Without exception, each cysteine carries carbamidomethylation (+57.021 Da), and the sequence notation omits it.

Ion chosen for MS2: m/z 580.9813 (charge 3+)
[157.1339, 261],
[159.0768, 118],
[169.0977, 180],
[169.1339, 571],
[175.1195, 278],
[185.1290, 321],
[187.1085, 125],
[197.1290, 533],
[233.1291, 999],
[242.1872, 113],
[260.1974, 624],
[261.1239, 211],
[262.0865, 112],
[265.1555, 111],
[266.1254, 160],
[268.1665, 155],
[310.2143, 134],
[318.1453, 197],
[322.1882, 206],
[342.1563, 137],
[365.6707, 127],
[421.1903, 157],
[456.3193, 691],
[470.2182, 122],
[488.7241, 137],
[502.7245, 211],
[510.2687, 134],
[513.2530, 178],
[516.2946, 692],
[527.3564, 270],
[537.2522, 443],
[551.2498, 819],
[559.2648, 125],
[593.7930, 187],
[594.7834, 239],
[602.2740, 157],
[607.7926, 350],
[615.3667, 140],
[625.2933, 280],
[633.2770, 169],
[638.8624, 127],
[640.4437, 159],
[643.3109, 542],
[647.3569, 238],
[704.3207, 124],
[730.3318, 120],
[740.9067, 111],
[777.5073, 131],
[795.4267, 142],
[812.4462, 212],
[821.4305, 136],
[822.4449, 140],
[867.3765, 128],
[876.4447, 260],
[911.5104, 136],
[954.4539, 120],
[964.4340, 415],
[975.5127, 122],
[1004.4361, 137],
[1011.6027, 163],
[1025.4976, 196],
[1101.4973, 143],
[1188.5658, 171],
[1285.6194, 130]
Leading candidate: PYGFHQYAHLAPVIK (prob. 0.99)
Chemical formula: C85H121N21O19; Mass error: +4.2 ppm; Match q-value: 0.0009; Precursor neutral mass: 1739.922 Da; Peptide ends: one end was not made by the enzyme
Ion assignments: 157.13 [internal LA-CO], 169.10 [internal AP], 169.13 [internal PV-CO], 185.13 [internal LA], 197.13 [internal PV], 233.13 [a2], 242.19 [y2-H2O], 260.20 [y2], 261.12 [b2], 266.13 [internal HQ], 268.17 [internal APV], 310.21 [internal PVI], 318.15 [b3], 322.19 [internal AHL], 342.16 [internal GFH], 365.67 [b6++], 456.32 [y4], 470.22 [internal GFHQ], 527.36 [y5], 551.25 [b9++], 602.27 [b5], 607.79 [b10++], 638.86 [y11++], 640.44 [y6], 643.31 [b11++], 730.33 [b6], 740.91 [y13++], 777.51 [y7], 822.44 [y14++], 964.43 [b8], 1011.60 [y9], 1101.50 [b9], 1285.62 [b11]

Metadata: The origin of the sample is Bombyx mori. Recorded for this sample: material: whole animal; time: pupa, day 3 post-pupation; stage: pupa. The protease here was trypsin. Fragmentation was carried out by HCD, with Orbitrap Exploris 480 as the instrument.